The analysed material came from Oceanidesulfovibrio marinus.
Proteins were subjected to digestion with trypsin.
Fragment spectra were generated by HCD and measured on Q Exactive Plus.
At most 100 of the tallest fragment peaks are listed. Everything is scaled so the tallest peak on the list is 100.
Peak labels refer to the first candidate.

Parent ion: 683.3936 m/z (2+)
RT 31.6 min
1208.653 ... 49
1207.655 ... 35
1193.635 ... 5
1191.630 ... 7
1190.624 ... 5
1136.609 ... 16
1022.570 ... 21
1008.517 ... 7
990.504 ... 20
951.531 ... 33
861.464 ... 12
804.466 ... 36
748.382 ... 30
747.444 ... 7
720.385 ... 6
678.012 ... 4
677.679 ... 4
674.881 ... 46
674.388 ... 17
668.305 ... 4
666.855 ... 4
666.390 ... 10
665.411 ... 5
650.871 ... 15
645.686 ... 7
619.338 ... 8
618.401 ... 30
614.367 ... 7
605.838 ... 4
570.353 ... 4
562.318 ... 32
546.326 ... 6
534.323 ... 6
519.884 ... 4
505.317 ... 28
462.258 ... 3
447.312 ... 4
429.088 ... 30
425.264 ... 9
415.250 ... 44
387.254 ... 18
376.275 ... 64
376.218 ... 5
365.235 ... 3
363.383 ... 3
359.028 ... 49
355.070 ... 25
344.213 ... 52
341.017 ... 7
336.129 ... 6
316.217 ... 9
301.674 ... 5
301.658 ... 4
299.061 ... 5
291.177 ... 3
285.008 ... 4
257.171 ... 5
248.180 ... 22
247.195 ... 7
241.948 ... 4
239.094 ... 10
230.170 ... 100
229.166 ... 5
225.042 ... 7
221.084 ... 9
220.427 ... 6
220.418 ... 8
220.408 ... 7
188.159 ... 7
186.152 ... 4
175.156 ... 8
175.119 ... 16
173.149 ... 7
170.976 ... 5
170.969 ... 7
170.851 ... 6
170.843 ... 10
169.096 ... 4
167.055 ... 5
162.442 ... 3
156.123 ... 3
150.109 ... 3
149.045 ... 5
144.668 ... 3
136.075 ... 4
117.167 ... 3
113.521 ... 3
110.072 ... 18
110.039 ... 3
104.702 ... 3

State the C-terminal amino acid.
Lysine, symbol K.

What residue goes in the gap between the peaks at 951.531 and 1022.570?
Delta = 71.039; match: alanine (A) (residue mass 71.037).

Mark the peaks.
{"y1+": 376.275, "y2+": 505.317, "y3+": 618.401, "y4+": 747.444, "y5+": 804.466, "y6+": 951.531, "y7+": 1022.570, "b1+": 344.213, "b2+": 415.250, "b3+": 562.318, "b4+": 619.338, "b5+": 748.382, "b6+": 861.464, "b7+": 990.504, "a1+": 316.217, "a2+": 387.254, "a3+": 534.323, "a5+": 720.385, "parent-H2O++": 674.388, "parent-NH3++": 674.881, "cleaved tag": 230.170}

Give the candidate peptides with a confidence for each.
[+229.1629]-NAFGEIEK[+229.1629]
Conf.: 99%

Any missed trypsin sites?
Missed sites: 0.